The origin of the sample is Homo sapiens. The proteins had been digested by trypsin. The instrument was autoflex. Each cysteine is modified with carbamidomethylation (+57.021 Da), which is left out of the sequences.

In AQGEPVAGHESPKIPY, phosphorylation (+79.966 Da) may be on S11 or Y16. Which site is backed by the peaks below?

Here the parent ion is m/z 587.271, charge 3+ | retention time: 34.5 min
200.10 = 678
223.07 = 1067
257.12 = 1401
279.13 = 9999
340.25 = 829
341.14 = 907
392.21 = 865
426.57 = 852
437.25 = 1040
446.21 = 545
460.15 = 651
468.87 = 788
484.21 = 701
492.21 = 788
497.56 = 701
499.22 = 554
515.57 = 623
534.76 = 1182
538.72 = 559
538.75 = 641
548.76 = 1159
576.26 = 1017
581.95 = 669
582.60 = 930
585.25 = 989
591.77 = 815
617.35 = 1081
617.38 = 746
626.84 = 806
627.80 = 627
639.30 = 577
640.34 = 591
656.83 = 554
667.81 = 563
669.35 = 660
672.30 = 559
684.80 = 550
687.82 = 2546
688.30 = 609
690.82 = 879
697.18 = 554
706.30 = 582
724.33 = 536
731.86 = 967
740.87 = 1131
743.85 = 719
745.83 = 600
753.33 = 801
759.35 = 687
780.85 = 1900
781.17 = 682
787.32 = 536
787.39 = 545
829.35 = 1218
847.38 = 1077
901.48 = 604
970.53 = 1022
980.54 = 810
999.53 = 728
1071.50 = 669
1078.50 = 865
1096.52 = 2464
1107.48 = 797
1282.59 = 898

The site is S11: AQGEPVAGHES[Phospho]PKIPY. Looking at y2 at 279.13, y3 at 392.21 and y5 at 617.35, the match is with S11, not with Y16.

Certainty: 0.99
Assignments: 200.10 b2 | 257.12 b3 | 279.13 y2 | 392.21 y3 | 617.35 y5 | 639.30 y11++ | 684.80 b13++ | 687.82 y12++ | 731.86 y14-H3PO4++ | 740.87 b15-H3PO4++ | 780.85 y14++ | 1107.48 y9